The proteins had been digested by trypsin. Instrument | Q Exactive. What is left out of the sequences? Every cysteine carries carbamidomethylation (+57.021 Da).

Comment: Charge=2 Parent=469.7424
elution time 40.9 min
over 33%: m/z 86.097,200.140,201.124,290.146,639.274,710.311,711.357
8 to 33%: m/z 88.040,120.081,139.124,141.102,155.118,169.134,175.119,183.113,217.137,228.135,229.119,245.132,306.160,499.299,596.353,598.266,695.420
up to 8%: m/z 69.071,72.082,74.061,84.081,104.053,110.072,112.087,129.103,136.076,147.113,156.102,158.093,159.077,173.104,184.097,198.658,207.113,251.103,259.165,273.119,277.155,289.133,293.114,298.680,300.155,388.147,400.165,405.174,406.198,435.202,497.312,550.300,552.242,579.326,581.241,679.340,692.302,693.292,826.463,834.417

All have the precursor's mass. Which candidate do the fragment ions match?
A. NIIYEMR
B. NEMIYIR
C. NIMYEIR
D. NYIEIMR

A fits best.

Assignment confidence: very high
Fragment annotation:
y1: 175.119
y2: 306.160
y3: 435.202
y4: 598.266
y5: 711.357
b2: 228.135
y1-NH3: 158.093
y2-NH3: 289.133
y4-NH3: 581.241
a2: 200.140
int IYE: 406.198
imm(L/I): 86.097
imm(M): 104.053
imm(R-NH3): 112.087
imm(Y): 136.076
Probably mixed in: DLASFDDR/2 at m/z 469.72, with b2 229.119, y2 290.146, b3 300.155, y3 405.174, y4 552.242, y5 639.274, y6 710.311